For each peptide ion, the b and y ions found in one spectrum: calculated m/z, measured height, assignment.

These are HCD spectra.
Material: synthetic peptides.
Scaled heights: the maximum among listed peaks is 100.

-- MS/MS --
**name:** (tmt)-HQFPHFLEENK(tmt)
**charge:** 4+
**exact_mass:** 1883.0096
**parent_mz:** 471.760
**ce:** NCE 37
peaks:
m/z:184.118 | rel:5 | ann:b1(2+)
m/z:248.147 | rel:18 | ann:b2(2+)
m/z:292.827 | rel:4 | ann:b5(3+)
m/z:321.682 | rel:30 | ann:b3(2+)
m/z:341.850 | rel:3 | ann:b6(3+)
m/z:367.229 | rel:29 | ann:b1
m/z:370.208 | rel:12 | ann:b4(2+)
m/z:376.276 | rel:69 | ann:y1
m/z:438.738 | rel:100 | ann:b5(2+)
m/z:490.319 | rel:33 | ann:y2
m/z:495.288 | rel:38 | ann:b2
m/z:512.272 | rel:27 | ann:b6(2+)
m/z:568.814 | rel:8 | ann:b7(2+)
m/z:619.361 | rel:9 | ann:y3
m/z:633.335 | rel:9 | ann:b8(2+)
m/z:642.356 | rel:75 | ann:b3
m/z:697.856 | rel:1 | ann:b9(2+)
m/z:739.409 | rel:4 | ann:b4
m/z:748.404 | rel:4 | ann:y4
m/z:876.468 | rel:7 | ann:b5

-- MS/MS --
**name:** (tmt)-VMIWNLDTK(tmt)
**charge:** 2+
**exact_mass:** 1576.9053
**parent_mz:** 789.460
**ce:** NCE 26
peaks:
m/z:329.239 | rel:41 | ann:b1
m/z:376.276 | rel:13 | ann:y1
m/z:460.279 | rel:30 | ann:b2
m/z:477.323 | rel:100 | ann:y2
m/z:573.363 | rel:45 | ann:b3
m/z:592.350 | rel:15 | ann:y3
m/z:705.434 | rel:10 | ann:y4
m/z:759.443 | rel:21 | ann:b4
m/z:819.477 | rel:25 | ann:y5
m/z:873.485 | rel:11 | ann:b5
m/z:986.569 | rel:9 | ann:b6
m/z:1005.557 | rel:45 | ann:y6
m/z:1101.596 | rel:58 | ann:b7
m/z:1118.641 | rel:16 | ann:y7
m/z:1202.644 | rel:5 | ann:b8
m/z:1249.681 | rel:32 | ann:y8

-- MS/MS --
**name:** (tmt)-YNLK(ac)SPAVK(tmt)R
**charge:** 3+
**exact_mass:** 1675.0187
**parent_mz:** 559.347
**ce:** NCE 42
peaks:
m/z:175.119 | rel:100 | ann:y1
m/z:266.692 | rel:5 | ann:y2(2+)
m/z:316.226 | rel:5 | ann:y3(2+)
m/z:351.745 | rel:2 | ann:y4(2+)
m/z:393.234 | rel:44 | ann:b1
m/z:395.737 | rel:7 | ann:b4(2+)
m/z:400.271 | rel:34 | ann:y5(2+)
m/z:439.253 | rel:8 | ann:b5(2+)
m/z:443.787 | rel:16 | ann:y6(2+)
m/z:507.276 | rel:62 | ann:b2
m/z:528.840 | rel:15 | ann:y7(2+)
m/z:532.377 | rel:5 | ann:y2
m/z:585.382 | rel:13 | ann:y8(2+)
m/z:620.361 | rel:38 | ann:b3
m/z:631.445 | rel:3 | ann:y3
m/z:642.404 | rel:30 | ann:y9(2+)
m/z:702.482 | rel:4 | ann:y4
m/z:751.461 | rel:19 | ann:b9(2+)
m/z:790.466 | rel:29 | ann:b4
m/z:799.535 | rel:31 | ann:y5
m/z:877.498 | rel:21 | ann:b5
m/z:886.567 | rel:29 | ann:y6
m/z:1045.588 | rel:6 | ann:b7
m/z:1056.673 | rel:17 | ann:y7
m/z:1144.656 | rel:4 | ann:b8
m/z:1169.757 | rel:4 | ann:y8
m/z:1283.800 | rel:3 | ann:y9

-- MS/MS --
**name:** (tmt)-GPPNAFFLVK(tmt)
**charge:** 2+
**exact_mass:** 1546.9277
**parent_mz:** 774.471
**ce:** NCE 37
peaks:
m/z:287.192 | rel:83 | ann:b1
m/z:376.276 | rel:100 | ann:y1
m/z:384.244 | rel:26 | ann:b2
m/z:475.344 | rel:54 | ann:y2
m/z:582.853 | rel:5 | ann:y8(2+)
m/z:588.428 | rel:43 | ann:y3
m/z:595.340 | rel:29 | ann:b4
m/z:631.379 | rel:71 | ann:y9(2+)
m/z:666.377 | rel:38 | ann:b5
m/z:735.497 | rel:48 | ann:y4
m/z:813.446 | rel:45 | ann:b6
m/z:882.565 | rel:29 | ann:y5
m/z:953.602 | rel:19 | ann:y6
m/z:960.514 | rel:42 | ann:b7
m/z:1067.645 | rel:9 | ann:y7
m/z:1073.598 | rel:37 | ann:b8
m/z:1164.698 | rel:21 | ann:y8
m/z:1172.667 | rel:23 | ann:b9
m/z:1261.751 | rel:25 | ann:y9

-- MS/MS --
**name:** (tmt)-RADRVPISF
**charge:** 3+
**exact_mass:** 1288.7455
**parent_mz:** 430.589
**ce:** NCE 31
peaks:
m/z:166.086 | rel:100 | ann:y1
m/z:193.639 | rel:10 | ann:b1(2+)
m/z:253.118 | rel:61 | ann:y2
m/z:286.671 | rel:53 | ann:b3(2+)
m/z:364.722 | rel:46 | ann:b4(2+)
m/z:386.271 | rel:5 | ann:b1
m/z:414.256 | rel:14 | ann:b5(2+)
m/z:462.782 | rel:34 | ann:b6(2+)
m/z:519.325 | rel:39 | ann:b7(2+)
m/z:562.324 | rel:5 | ann:y5
m/z:562.841 | rel:24 | ann:b8(2+)
m/z:572.335 | rel:20 | ann:b3
m/z:718.425 | rel:29 | ann:y6
m/z:833.452 | rel:2 | ann:y7
m/z:904.489 | rel:5 | ann:y8
m/z:924.558 | rel:3 | ann:b6

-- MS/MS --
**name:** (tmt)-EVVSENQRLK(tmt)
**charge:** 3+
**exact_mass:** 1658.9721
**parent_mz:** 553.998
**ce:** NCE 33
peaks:
m/z:359.213 | rel:27 | ann:b1
m/z:376.276 | rel:79 | ann:y1
m/z:387.263 | rel:10 | ann:y4(2+)
m/z:444.285 | rel:100 | ann:y5(2+)
m/z:458.281 | rel:23 | ann:b2
m/z:489.360 | rel:59 | ann:y2
m/z:552.322 | rel:12 | ann:y7(2+)
m/z:557.350 | rel:42 | ann:b3
m/z:586.317 | rel:36 | ann:b8(2+)
m/z:601.856 | rel:26 | ann:y8(2+)
m/z:642.859 | rel:17 | ann:b9(2+)
m/z:644.382 | rel:23 | ann:b4
m/z:651.391 | rel:53 | ann:y9(2+)
m/z:773.424 | rel:47 | ann:b5
m/z:887.467 | rel:13 | ann:b6

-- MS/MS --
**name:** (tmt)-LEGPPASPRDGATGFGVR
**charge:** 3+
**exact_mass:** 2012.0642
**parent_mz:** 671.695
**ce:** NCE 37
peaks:
m/z:175.119 | rel:77 | ann:y1
m/z:274.187 | rel:4 | ann:y2
m/z:331.209 | rel:5 | ann:y3
m/z:343.254 | rel:34 | ann:b1
m/z:472.297 | rel:54 | ann:b2
m/z:478.277 | rel:5 | ann:y4
m/z:518.270 | rel:2 | ann:y10(2+)
m/z:529.318 | rel:100 | ann:b3
m/z:535.299 | rel:11 | ann:y5
m/z:566.797 | rel:20 | ann:y11(2+)
m/z:567.827 | rel:7 | ann:b9(2+)
m/z:610.313 | rel:5 | ann:y12(2+)
m/z:625.341 | rel:20 | ann:b10(2+)
m/z:626.371 | rel:16 | ann:b4
m/z:636.346 | rel:12 | ann:y6
m/z:645.831 | rel:4 | ann:y13(2+)
m/z:653.851 | rel:4 | ann:b11(2+)
m/z:689.370 | rel:7 | ann:b12(2+)
m/z:694.357 | rel:7 | ann:y14(2+)
m/z:707.383 | rel:9 | ann:y7
m/z:739.894 | rel:7 | ann:b13(2+)
m/z:742.884 | rel:30 | ann:y15(2+)
m/z:764.405 | rel:68 | ann:y8
m/z:768.404 | rel:41 | ann:b14(2+)
m/z:771.395 | rel:95 | ann:y16(2+)
m/z:794.461 | rel:32 | ann:b6
m/z:835.916 | rel:45 | ann:y17(2+)
m/z:841.939 | rel:21 | ann:b15(2+)
m/z:870.449 | rel:73 | ann:b16(2+)
m/z:879.432 | rel:39 | ann:y9
m/z:881.493 | rel:29 | ann:b7
m/z:919.984 | rel:34 | ann:b17(2+)

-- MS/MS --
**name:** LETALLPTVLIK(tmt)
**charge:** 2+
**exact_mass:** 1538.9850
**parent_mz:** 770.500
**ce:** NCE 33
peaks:
m/z:243.134 | rel:3 | ann:b2
m/z:344.182 | rel:7 | ann:b3
m/z:376.276 | rel:22 | ann:y1
m/z:415.219 | rel:12 | ann:b4
m/z:489.360 | rel:17 | ann:y2
m/z:528.303 | rel:4 | ann:b5
m/z:602.444 | rel:19 | ann:y3
m/z:641.387 | rel:2 | ann:b6
m/z:701.512 | rel:3 | ann:y4
m/z:899.613 | rel:100 | ann:y6
m/z:1012.697 | rel:11 | ann:y7
m/z:1125.781 | rel:2 | ann:y8

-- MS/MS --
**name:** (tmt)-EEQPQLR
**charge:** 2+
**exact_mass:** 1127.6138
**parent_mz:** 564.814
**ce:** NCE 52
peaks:
m/z:175.119 | rel:100 | ann:y1
m/z:288.203 | rel:17 | ann:y2
m/z:359.213 | rel:59 | ann:b1
m/z:488.255 | rel:100 | ann:b2
m/z:513.314 | rel:24 | ann:y4
m/z:616.314 | rel:86 | ann:b3
m/z:641.373 | rel:10 | ann:y5
m/z:713.367 | rel:4 | ann:b4
m/z:770.416 | rel:8 | ann:y6
m/z:841.425 | rel:4 | ann:b5

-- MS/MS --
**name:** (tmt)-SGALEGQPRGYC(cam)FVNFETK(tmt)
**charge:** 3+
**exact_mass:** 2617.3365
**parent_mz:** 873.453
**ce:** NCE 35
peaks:
m/z:317.202 | rel:28 | ann:b1
m/z:374.224 | rel:20 | ann:b2
m/z:376.276 | rel:98 | ann:y1
m/z:445.261 | rel:54 | ann:b3
m/z:477.323 | rel:78 | ann:y2
m/z:558.345 | rel:46 | ann:b4
m/z:563.314 | rel:17 | ann:b9(2+)
m/z:606.366 | rel:43 | ann:y3
m/z:687.387 | rel:68 | ann:b5
m/z:744.409 | rel:26 | ann:b6
m/z:753.434 | rel:31 | ann:y4
m/z:826.906 | rel:14 | ann:b13(2+)
m/z:867.477 | rel:58 | ann:y5
m/z:872.468 | rel:100 | ann:b7
m/z:876.440 | rel:11 | ann:b14(2+)
m/z:933.462 | rel:32 | ann:b15(2+)
m/z:966.485 | rel:43 | ann:y14(2+)
m/z:1006.996 | rel:9 | ann:b16(2+)
m/z:1031.007 | rel:9 | ann:y15(2+)
m/z:1071.517 | rel:22 | ann:b17(2+)
m/z:1113.614 | rel:18 | ann:y7
m/z:1122.041 | rel:9 | ann:b18(2+)
m/z:1123.067 | rel:9 | ann:y17(2+)
m/z:1125.621 | rel:8 | ann:b9
m/z:1151.578 | rel:15 | ann:y18(2+)
m/z:1273.645 | rel:9 | ann:y8
m/z:1493.730 | rel:15 | ann:y10

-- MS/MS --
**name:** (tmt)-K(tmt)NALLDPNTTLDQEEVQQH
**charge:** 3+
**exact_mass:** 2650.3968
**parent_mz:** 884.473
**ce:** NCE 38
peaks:
m/z:156.077 | rel:32 | ann:y1
m/z:284.135 | rel:4 | ann:y2
m/z:294.218 | rel:2 | ann:b1(2+)
m/z:351.239 | rel:5 | ann:b2(2+)
m/z:386.758 | rel:21 | ann:b3(2+)
m/z:412.194 | rel:4 | ann:y3
m/z:443.300 | rel:25 | ann:b4(2+)
m/z:499.842 | rel:12 | ann:b5(2+)
m/z:511.262 | rel:3 | ann:y4
m/z:557.355 | rel:100 | ann:b6(2+)
m/z:587.428 | rel:5 | ann:b1
m/z:605.882 | rel:3 | ann:b7(2+)
m/z:640.305 | rel:2 | ann:y5
m/z:662.903 | rel:8 | ann:b8(2+)
m/z:701.471 | rel:4 | ann:b2
m/z:713.427 | rel:4 | ann:b9(2+)
m/z:763.951 | rel:3 | ann:b10(2+)
m/z:769.348 | rel:1 | ann:y6
m/z:772.508 | rel:6 | ann:b3
m/z:820.493 | rel:2 | ann:b11(2+)
m/z:878.006 | rel:5 | ann:b12(2+)
m/z:885.592 | rel:9 | ann:b4
m/z:942.036 | rel:1 | ann:b13(2+)
m/z:998.676 | rel:5 | ann:b5
m/z:1012.433 | rel:2 | ann:y8
m/z:1113.703 | rel:21 | ann:b6
m/z:1324.799 | rel:1 | ann:b8

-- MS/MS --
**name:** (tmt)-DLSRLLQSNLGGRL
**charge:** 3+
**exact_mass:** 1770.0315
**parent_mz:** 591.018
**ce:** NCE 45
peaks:
m/z:132.102 | rel:11 | ann:y1
m/z:288.203 | rel:3 | ann:y2
m/z:345.197 | rel:87 | ann:b1
m/z:351.211 | rel:54 | ann:b4(2+)
m/z:402.246 | rel:60 | ann:y4
m/z:407.753 | rel:13 | ann:b5(2+)
m/z:458.281 | rel:70 | ann:b2
m/z:464.295 | rel:25 | ann:b6(2+)
m/z:515.330 | rel:24 | ann:y5
m/z:528.324 | rel:30 | ann:b7(2+)
m/z:545.313 | rel:44 | ann:b3
m/z:571.840 | rel:24 | ann:b8(2+)
m/z:613.870 | rel:11 | ann:y11(2+)
m/z:628.862 | rel:100 | ann:b9(2+)
m/z:629.373 | rel:79 | ann:y6
m/z:657.386 | rel:84 | ann:y12(2+)
m/z:685.404 | rel:60 | ann:b10(2+)
m/z:713.914 | rel:44 | ann:b11(2+)
m/z:716.405 | rel:54 | ann:y7
m/z:742.425 | rel:21 | ann:b12(2+)
m/z:844.464 | rel:63 | ann:y8
m/z:927.582 | rel:3 | ann:b6
m/z:957.548 | rel:43 | ann:y9
m/z:1070.632 | rel:14 | ann:y10
m/z:1256.716 | rel:6 | ann:b9